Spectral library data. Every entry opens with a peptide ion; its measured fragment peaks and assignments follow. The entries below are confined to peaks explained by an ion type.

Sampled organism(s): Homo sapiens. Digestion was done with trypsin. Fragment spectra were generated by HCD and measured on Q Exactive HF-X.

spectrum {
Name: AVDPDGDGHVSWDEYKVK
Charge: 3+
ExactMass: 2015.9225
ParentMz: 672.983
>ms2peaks
  mz:143.118 | I:100 | ion:a2
  mz:147.113 | I:13 | ion:y1
  mz:159.092 | I:7 | ion:imm. W
  mz:171.113 | I:45 | ion:b2
  mz:246.182 | I:10 | ion:y2
  mz:286.139 | I:20 | ion:b3
  mz:537.339 | I:9 | ion:y4
  mz:577.938 | I:14 | ion:y15 3+
  mz:579.218 | I:9 | ion:PDGDGH internal
  mz:666.381 | I:10 | ion:y5
  mz:760.358 | I:9 | ion:y13 2+
  mz:760.864 | I:10 | ion:y13 2+ M+1
  mz:817.869 | I:11 | ion:y14 2+
  mz:857.391 | I:9 | ion:y15-H2O 2+
  mz:866.398 | I:49 | ion:y15 2+
  mz:923.914 | I:23 | ion:y16 2+
  mz:1054.527 | I:23 | ion:y8
  mz:1153.591 | I:7 | ion:y9
}
Probability: 0.99